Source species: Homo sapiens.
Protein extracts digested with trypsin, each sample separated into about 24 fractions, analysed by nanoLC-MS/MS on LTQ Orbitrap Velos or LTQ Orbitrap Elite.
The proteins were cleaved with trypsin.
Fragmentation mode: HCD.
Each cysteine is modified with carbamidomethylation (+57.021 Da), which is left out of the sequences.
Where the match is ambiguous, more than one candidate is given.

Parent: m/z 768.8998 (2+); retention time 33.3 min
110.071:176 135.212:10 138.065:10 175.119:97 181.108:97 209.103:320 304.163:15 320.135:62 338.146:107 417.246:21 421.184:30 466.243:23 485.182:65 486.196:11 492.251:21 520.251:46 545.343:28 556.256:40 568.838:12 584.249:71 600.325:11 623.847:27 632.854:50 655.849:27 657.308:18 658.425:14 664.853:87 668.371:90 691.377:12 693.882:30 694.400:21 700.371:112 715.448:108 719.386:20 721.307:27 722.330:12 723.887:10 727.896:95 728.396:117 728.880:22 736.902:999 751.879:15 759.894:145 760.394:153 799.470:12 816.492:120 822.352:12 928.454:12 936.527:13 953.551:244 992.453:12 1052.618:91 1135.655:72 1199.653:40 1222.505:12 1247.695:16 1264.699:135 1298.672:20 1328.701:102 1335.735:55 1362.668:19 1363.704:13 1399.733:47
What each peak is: 110.071 -> immonium H, 175.119 -> y1, 181.108 -> a2, 209.103 -> b2, 304.163 -> y2, 320.135 -> b3-H2O, 338.146 -> b3, 417.246 -> y3, 421.184 -> b4-CH4SO, 485.182 -> b4, 520.251 -> b5-CH4SO, 545.343 -> y4, 556.256 -> a5, 584.249 -> b5, 600.325 -> y10^2+, 632.854 -> y11-CH4SO^2+, 655.849 -> y11-H2O^2+, 657.308 -> b6-CH4SO, 658.425 -> y5, 664.853 -> y11^2+, 668.371 -> y12-CH4SO^2+, 700.371 -> y12^2+, 715.448 -> y6, 721.307 -> b6, 736.902 -> p-CH4SO^2+, 759.894 -> p-H2O^2+, 760.394 -> p-NH3^2+, 799.470 -> y7-NH3, 816.492 -> y7, 822.352 -> b7, 936.527 -> y8-NH3, 953.551 -> y8, 992.453 -> b9, 1052.618 -> y9, 1135.655 -> y10-CH4SO, 1199.653 -> y10, 1264.699 -> y11-CH4SO, 1328.701 -> y11, 1335.735 -> y12-CH4SO, 1362.668 -> b12, 1399.733 -> y12
Matches:
1. HAEM(ox)VHTGLKLER 0.99
Formula: C65H109N21O20S
Calculated monoisotopic mass: 1535.7878 Da
Precursor error: -1.8 ppm
Cleavages seen: 12 of 12
Precursor neutral mass: 1535.785 Da
Stretches of unproven order: none